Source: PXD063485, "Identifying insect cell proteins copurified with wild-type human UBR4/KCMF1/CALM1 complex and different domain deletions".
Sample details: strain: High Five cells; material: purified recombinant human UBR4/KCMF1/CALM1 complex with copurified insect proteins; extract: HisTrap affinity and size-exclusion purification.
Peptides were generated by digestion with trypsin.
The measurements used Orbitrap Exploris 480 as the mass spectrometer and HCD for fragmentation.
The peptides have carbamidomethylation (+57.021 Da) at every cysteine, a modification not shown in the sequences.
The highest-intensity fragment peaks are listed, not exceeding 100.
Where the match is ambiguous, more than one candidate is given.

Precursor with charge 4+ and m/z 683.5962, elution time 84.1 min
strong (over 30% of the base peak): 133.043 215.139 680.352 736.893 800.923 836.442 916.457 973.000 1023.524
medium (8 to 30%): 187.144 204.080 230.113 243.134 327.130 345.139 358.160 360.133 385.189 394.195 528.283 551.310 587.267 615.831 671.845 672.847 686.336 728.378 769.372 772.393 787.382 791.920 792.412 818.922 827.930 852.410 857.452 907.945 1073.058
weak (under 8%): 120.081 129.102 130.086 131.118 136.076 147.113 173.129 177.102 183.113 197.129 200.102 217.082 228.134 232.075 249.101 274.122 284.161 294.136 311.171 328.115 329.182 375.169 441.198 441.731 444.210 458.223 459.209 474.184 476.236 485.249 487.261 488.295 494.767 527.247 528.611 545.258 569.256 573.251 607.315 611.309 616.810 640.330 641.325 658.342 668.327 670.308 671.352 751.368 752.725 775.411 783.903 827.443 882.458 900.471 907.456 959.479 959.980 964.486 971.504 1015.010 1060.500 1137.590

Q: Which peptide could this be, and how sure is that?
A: LEDTQVTLCAQLEELSQREARNK
Estimated confidence: almost certain
Not ruled out: nothing close

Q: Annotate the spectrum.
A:
y12++	736.893
y15++	916.457
y14++	836.442
y11++	680.352
y13++	800.923
y17++	1023.524
immonium C(cam)	133.043
a2	215.139
y16++	973.000
y13-NH3++	792.412
y15-NH3++	907.945
y10++	615.831
b2	243.134
b7-H2O	769.372
b5	587.267
b6	686.336
y18++	1073.058
y9++	551.310
b7	787.382
y13-H2O++	791.920
y12-NH3++	728.378
y11-NH3++	671.845
internal-DTQ-H2O	327.130
internal-TQ	230.113
y14-NH3++	827.930
internal-CAQ	360.133
b3	358.160
internal-DTQ	345.139
internal-CA-CO	204.080
b8	900.471
y1-H2O	129.102
y11-H2O++	671.352
b8-H2O	882.458
y16-NH3++	964.486
b5-H2O	569.256
y17-NH3++	1015.010
y8++	494.767
internal-AQ	200.102
internal-DT	217.082
internal-CA	232.075
internal-LC	274.122
y4	488.295
b4	459.209
b6-H2O	668.327
y15-H2O++	907.456
y15+++	611.309
internal-DTQV	444.210
y1	147.113
internal-EDTQ	474.184
a6	658.342
y10-NH3++	607.315
internal-QV	228.134
internal-TLC	375.169
b4-H2O	441.198
y8-NH3	971.504
internal-ELSQ	458.223
internal-TQV-H2O	311.171
internal-QREA	485.249
internal-TQV	329.182
y1-NH3	130.086
b9	1060.500
y14-H2O++	827.443